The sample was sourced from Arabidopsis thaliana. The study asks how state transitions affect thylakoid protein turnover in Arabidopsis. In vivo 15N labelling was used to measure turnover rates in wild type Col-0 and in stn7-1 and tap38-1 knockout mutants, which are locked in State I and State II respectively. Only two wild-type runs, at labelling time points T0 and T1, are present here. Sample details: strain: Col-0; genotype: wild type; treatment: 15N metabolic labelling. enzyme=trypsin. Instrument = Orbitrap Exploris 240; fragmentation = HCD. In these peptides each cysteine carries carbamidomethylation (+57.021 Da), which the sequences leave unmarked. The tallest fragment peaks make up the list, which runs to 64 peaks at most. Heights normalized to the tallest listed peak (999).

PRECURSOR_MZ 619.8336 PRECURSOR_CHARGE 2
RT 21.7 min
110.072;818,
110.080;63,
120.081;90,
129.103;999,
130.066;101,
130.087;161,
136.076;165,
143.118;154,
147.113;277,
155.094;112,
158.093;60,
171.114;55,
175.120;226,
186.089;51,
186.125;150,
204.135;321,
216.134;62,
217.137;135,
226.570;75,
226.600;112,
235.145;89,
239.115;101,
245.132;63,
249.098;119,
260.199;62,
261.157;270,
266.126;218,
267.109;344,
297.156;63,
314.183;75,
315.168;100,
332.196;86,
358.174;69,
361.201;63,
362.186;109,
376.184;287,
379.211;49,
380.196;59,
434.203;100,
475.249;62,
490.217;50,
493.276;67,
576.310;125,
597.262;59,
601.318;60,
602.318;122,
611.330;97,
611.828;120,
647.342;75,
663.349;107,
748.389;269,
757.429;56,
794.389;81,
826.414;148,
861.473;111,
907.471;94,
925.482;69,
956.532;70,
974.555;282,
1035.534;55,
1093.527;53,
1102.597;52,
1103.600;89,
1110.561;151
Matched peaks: 129.103 y(1)-H2O; 204.135 y(2); 147.113 y(1); 136.076 imm Y; 130.087 y(1)-NH3; 1110.561 y(10); 186.125 b(2); 826.414 y(7); 576.310 b(5); 663.349 b(6); 315.168 y(3)-NH3; 907.471 b(8); 332.196 y(3); 794.389 b(7); 314.183 b(3); 925.482 y(8); 297.156 b(3)-NH3; 1035.534 b(9); 1093.527 y(10)-NH3
Top candidate: KGQVYSMLQGK (99%)
Modified residues: none
Chemical formula: C54H91N15O16S
Calculated monoisotopic mass: 1237.6489 Da
Precursor mass error: +3.0 ppm
Explained intensity: 36%
Cleavages seen: 10 of 10
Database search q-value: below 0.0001
Observed mass: 1237.653 Da
Order taken from the database: none